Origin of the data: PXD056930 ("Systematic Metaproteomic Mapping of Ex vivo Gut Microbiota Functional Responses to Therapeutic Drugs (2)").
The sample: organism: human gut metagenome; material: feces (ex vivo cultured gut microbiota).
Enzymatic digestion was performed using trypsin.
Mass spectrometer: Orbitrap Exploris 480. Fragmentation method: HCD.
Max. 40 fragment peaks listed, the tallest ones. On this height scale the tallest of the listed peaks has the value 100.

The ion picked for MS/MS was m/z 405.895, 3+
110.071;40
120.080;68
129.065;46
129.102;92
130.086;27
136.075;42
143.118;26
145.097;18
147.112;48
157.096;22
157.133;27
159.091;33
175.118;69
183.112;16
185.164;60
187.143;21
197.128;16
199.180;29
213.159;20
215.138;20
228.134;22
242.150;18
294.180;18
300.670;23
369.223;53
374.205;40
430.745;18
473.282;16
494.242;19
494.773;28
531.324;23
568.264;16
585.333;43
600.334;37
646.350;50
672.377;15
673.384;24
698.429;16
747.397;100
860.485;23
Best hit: GAVGALTDEVKR - high
Mods: none; Chemical formula: C51H90N16O18; Calculated monoisotopic mass: 1214.6619 Da; Intensity explained: 32%; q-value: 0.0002; Measured neutral mass: 1214.663 Da; Residues whose order the peaks leave open: G1-A2, G4-A5, E9-K11
Fragment annotation: b_2 (129.065), y_1 (175.118), b_3 (228.134), internal GAL (242.150), y_6++ (374.205), y_7++ (430.745), y_9++ (494.773), y_4 (531.324), y_5 (646.350), y_6 (747.397), y_7 (860.485)